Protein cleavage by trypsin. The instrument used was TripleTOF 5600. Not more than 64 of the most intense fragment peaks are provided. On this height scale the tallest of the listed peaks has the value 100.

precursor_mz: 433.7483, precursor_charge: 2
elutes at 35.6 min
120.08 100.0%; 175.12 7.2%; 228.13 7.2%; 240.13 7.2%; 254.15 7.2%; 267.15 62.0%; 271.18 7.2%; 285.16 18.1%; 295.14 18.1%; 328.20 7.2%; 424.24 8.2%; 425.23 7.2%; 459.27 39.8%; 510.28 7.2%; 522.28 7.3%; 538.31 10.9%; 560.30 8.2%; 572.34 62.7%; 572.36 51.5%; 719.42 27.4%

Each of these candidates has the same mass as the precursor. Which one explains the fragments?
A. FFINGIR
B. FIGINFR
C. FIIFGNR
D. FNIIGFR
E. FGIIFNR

Selected: A, FFINGIR. In terms of matched b and y ions, the counts are 6 for A, 2 for B, 2 for C, 2 for D and 2 for E.

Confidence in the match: 99%
Peak assignments: 120.08: F immonium | 175.12: y1 | 267.15: a2 | 271.18: y2-NH3 | 295.14: b2 | 328.20: y3-NH3 | 425.23: p-NH3(2+) | 459.27: y4 | 522.28: b4 | 572.34: y5 | 719.42: y6